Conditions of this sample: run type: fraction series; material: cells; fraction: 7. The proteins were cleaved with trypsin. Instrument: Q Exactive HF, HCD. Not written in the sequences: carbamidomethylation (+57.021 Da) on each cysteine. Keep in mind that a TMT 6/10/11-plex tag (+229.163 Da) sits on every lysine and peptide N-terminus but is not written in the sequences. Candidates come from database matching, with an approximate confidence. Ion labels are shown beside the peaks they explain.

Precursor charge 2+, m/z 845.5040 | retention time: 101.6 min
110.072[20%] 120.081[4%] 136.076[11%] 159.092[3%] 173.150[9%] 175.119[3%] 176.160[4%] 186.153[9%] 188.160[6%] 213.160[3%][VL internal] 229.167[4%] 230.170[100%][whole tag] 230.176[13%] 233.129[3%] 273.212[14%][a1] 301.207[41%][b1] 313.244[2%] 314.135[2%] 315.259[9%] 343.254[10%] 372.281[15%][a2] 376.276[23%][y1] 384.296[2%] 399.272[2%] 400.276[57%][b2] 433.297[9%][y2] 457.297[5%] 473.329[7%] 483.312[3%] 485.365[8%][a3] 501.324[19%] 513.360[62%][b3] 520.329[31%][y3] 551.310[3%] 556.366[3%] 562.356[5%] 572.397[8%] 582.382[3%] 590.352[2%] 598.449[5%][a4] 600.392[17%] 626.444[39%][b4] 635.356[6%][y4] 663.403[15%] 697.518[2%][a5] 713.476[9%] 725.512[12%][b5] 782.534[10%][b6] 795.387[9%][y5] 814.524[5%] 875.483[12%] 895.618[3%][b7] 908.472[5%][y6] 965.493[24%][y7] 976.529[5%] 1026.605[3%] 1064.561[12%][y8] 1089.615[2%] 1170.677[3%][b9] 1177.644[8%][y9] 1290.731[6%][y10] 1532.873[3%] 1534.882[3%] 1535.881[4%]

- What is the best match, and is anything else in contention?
  AVLLVGLCDSGK, 99%

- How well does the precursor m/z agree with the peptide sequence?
  Taking 845.5023 as the calculated m/z, the error equals +2.0 ppm.